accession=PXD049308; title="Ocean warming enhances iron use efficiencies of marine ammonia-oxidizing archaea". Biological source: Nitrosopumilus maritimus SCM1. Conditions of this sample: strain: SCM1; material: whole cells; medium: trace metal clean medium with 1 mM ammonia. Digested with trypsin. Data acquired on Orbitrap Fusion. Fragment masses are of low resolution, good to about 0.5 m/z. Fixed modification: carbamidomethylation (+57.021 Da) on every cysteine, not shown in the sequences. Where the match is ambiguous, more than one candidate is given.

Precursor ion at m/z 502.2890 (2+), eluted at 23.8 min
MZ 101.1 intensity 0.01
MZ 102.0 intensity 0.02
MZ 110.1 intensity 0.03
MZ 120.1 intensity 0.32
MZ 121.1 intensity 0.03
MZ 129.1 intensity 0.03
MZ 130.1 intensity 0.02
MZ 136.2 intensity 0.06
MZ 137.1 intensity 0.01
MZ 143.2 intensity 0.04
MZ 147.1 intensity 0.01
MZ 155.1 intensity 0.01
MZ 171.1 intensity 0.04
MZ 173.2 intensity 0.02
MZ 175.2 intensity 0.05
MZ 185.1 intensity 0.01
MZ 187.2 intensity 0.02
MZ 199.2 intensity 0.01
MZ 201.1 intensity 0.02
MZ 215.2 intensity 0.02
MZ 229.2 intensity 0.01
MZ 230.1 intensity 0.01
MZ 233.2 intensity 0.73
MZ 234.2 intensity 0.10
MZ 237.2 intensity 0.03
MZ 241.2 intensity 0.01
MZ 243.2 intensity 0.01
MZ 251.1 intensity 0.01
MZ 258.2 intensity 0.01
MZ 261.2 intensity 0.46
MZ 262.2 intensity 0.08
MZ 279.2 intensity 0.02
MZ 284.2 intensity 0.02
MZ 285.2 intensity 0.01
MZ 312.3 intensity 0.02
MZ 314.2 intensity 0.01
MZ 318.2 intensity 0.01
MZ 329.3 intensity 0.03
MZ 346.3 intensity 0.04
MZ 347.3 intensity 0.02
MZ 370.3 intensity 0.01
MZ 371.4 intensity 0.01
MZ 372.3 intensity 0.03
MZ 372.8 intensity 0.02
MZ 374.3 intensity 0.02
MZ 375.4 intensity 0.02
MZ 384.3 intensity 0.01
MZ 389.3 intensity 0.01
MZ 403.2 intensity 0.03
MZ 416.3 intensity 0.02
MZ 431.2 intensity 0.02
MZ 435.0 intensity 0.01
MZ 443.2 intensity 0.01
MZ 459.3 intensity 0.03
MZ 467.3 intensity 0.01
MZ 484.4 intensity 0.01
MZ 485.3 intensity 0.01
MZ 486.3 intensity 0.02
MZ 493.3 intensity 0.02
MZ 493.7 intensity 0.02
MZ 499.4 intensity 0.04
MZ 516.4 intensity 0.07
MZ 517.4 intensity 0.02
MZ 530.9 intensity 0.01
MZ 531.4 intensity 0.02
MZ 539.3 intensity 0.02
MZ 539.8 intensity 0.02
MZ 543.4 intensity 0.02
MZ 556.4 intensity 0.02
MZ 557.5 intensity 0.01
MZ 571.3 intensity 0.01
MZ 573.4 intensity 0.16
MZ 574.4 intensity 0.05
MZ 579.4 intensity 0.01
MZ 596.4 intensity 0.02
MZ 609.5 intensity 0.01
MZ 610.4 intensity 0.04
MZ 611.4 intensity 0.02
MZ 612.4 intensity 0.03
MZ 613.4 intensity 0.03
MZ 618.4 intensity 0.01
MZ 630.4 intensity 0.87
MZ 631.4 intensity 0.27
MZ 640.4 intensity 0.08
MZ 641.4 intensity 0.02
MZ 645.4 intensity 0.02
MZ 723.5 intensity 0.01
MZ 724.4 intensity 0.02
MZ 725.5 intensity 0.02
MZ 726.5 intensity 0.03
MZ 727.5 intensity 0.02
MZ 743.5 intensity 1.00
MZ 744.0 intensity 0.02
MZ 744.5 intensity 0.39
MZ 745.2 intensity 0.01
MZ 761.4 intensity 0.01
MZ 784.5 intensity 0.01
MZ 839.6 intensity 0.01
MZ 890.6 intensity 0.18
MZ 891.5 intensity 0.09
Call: IFLGGGLGNR
ID confidence: very high, 99%
Molecular formula: C45H74N14O12 | Monoisotopic mass: 1002.5611 Da | Error: +2.4 ppm | Intensity explained: 71% | Organism: Nitrosopumilus maritimus | Residues the ladder does not order: G8-N9
Fragment assignments: 743.5 is y8 | 630.4 is y7 | 233.2 is a2 | 261.2 is b2 | 120.1 is Imm-F | 631.4 is y7 M+1 | 890.6 is y9 | 573.4 is y6 | 891.5 is y9 M+1 | 640.4 is b7-H2O | 516.4 is y5 | 175.2 is y1 | 574.4 is y6 M+1 | 346.3 is y3 | 499.4 is y5-NH3 | 613.4 is y7-NH3 | 329.3 is y3-NH3 | 726.5 is y8-NH3 | 459.3 is y4 | 372.3 is y8(2+) | 612.4 is y7-H2O | 641.4 is b7-H2O M+1